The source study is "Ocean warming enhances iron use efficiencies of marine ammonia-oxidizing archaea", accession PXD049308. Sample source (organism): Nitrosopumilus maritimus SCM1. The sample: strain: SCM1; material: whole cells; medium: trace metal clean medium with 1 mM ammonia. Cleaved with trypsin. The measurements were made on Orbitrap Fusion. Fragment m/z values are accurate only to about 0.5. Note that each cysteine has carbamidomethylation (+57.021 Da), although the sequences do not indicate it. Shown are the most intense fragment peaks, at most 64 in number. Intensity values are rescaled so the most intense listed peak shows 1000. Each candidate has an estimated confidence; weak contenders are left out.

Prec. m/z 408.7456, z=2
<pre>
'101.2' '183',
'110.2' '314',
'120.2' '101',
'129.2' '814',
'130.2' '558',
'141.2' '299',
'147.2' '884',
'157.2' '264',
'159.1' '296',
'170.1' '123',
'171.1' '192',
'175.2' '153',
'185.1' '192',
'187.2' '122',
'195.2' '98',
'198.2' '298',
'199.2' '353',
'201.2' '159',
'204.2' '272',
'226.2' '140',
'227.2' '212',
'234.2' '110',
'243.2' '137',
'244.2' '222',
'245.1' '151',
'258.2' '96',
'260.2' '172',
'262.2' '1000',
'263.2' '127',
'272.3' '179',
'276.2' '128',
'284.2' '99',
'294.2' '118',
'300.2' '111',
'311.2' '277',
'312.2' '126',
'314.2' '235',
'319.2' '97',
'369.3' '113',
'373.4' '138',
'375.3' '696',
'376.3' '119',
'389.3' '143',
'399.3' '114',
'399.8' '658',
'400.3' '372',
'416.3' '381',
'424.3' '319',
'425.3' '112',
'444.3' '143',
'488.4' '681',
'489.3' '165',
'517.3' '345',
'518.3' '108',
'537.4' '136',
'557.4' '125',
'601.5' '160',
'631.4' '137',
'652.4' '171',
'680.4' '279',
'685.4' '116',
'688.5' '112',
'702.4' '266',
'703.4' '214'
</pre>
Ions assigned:
- 101.2: a1
- 129.2: y1-H2O
- 147.2: y1
- 198.2: b2-H2O
- 262.2: y2
- 311.2: b3-H2O
- 375.3: y3
- 376.3: y3 M+1
- 399.8: precursor-H2O^2+
- 424.3: b4-H2O
- 488.4: y4
- 489.3: y4 M+1
- 537.4: b5-H2O
- 601.5: y5
- 652.4: b6-H2O
- 688.5: y6
Leading candidate: QSILLDK
Certainty: 99%
Mods: none
Chemical formula: C36H65N9O12
Calculated monoisotopic mass: 815.4753 Da
Precursor mass error: +1.7 ppm
Bonds covered: 6 of 6
Species: Nitrosopumilus maritimus
Observed mass: 815.477 Da
Order not shown by the fragments: none